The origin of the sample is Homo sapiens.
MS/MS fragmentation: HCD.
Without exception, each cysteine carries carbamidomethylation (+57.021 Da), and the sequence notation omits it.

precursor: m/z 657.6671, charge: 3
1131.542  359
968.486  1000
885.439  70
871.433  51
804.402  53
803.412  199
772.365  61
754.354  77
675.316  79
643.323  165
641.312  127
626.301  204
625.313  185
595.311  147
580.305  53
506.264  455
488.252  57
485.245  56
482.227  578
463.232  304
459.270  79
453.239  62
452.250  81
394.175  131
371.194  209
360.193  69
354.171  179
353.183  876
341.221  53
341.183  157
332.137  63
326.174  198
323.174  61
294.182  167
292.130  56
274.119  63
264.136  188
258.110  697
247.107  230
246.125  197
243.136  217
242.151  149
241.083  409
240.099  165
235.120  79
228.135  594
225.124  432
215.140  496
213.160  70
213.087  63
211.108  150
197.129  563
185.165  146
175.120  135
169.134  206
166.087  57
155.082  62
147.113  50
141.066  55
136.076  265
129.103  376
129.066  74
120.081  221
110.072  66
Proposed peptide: ELQELVQYPVEHPDKF
How sure: 99%
Elemental formula: C91H135N21O28
Calculated mass: 1969.9785 Da
Error: +0.5 ppm
Explained intensity: 79%
Protein match: Transitional endoplasmic reticulum ATPase (VCP, P55072)
Residues: 488-503
Species: Homo sapiens
Precursor neutral mass: 1969.979 Da
Order taken from the database: E1-L2, E4-Q7, P13-D14
Fragment ions:
- 968.486: y8
- 353.183: b3-H2O
- 258.110: int QE
- 228.135: int VQ
- 482.227: b4-H2O
- 197.129: int PV
- 215.140: a2
- 506.264: y4
- 225.124: b2-H2O
- 1131.542: y9
- 463.232: int PVEH
- 136.076: immonium Y
- 120.081: immonium F
- 243.136: b2
- 371.194: b3
- 169.134: int PV-CO
- 626.301: y5-NH3
- 326.174: int PVE
- 264.136: int QY-CO
- 625.313: y5-H2O
- 354.171: b3-NH3
- 294.182: y2
- 240.099: int QE-H2O
- 643.323: y5
- 341.183: int PDK
- 242.151: int LQ
- 595.311: b5-H2O
- 185.165: int LV-CO
- 675.316: int PVEHPD
- 235.120: int HP
- 754.354: y6-H2O
- 213.160: int LV
- 360.193: int YPV
- 110.072: immonium H
- 213.087: int PD
- 772.365: y6
- 488.252: y4-H2O
- 166.087: y1
- 292.130: int QY
- 341.221: int LVQ
- 871.433: y7